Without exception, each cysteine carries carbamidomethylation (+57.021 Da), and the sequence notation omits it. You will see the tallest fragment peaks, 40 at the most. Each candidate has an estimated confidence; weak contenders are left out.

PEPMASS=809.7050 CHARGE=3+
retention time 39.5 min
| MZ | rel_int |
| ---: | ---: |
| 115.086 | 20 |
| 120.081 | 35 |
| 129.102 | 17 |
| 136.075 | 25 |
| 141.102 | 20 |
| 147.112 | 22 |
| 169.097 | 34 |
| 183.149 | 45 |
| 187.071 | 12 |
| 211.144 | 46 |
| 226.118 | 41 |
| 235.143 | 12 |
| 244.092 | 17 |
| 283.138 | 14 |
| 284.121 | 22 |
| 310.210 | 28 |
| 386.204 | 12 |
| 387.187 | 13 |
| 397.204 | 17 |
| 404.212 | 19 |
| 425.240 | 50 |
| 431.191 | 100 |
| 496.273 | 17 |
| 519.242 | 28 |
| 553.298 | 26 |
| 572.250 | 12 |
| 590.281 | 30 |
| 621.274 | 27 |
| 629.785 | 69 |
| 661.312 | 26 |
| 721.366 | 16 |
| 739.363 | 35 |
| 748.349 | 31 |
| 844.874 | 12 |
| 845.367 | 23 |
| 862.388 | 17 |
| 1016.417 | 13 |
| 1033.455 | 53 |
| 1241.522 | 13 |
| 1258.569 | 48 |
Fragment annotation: int. PAFD = 431.191 | y12^2+ = 629.785 | y10 = 1033.455 | int. PLVD = 425.240 | y12 = 1258.569 | int. PL = 211.144 | int. PL-CO = 183.149 | int. PQ = 226.118 | imm(F) = 120.081 | b8 = 739.363 | int. AP = 169.097 | y7 = 748.349 | y5 = 590.281 | y4 = 519.242 | int. PLV = 310.210 | y12-NH3^2+ = 621.274 | int. PLVDGA = 553.298 | y6 = 661.312 | y8-NH3 = 845.367 | b3 = 284.121 | y1 = 147.112 | int. AP-CO = 141.102 | y3 = 404.212 | y1-H2O = 129.102 | int. DQ = 244.092 | b4 = 397.204 | y8 = 862.388 | b5 = 496.273 | b8-H2O = 721.366 | int. PQG = 283.138 | y12-NH3 = 1241.522 | y3-NH3 = 387.187 | y10-NH3 = 1016.417 | y16^2+ = 844.874 | y11-H2O^2+ = 572.250 | b2 = 187.071 | y3-H2O = 386.204
Ranking:
* GEPLVDGAPAFDPQGNNSAADQEK (99%)
Modifications: none
Calculated monoisotopic mass: 2426.0986 Da
Mass error: -2.2 ppm
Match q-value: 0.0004
Precursor neutral mass: 2426.093 Da
Peptide ends: one end was not made by the enzyme
Stretches of unproven order: G1-E2, D6-A8, P9-D12, P13-Q14, G15-N16, Q22-E23

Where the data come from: Enzyme used for proteolysis: trypsin. Instrument: Q Exactive; fragmentation: HCD.